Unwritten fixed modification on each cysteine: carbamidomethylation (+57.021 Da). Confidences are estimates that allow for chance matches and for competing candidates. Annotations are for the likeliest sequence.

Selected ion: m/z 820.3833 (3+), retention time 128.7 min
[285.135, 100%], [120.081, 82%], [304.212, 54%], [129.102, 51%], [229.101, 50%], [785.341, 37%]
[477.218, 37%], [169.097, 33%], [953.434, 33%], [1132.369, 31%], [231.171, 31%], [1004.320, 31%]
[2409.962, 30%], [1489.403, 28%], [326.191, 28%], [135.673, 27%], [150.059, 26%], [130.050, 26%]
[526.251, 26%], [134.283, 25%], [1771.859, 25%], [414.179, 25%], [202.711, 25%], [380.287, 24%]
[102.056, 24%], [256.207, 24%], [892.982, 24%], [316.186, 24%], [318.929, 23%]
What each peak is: {"231.171": "y2 +VL", "285.135": "b2 +FH", "414.179": "b3 +E", "785.341": "b6 +FHS", "953.434": "b8 +PA", "477.218": "b8++", "526.251": "internal PALED", "102.056": "immonium E", "120.081": "immonium F"}
Best candidate: FHEFHSPALEDADFDNKPMVL
Confidence: highly likely
Also possible: none found
Theoretical neutral mass: 2458.1263 Da; Precursor mass error: +0.7 ppm; Bond coverage: 5 of 20; Peptide ends: one end was not made by the enzyme

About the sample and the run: The sample was prepared from Homo sapiens. Label-free quantitative proteomics of microvessels isolated from human brain samples to measure drug-metabolizing enzymes, transporters and other proteins for use in physiologically based pharmacokinetic models. The samples are individual donor brains. Experimental condition: material: brain microvessels; extract: tryptic peptides (FASP). For digestion, trypsin was used. MS/MS on Q Exactive HF, fragmentation by HCD.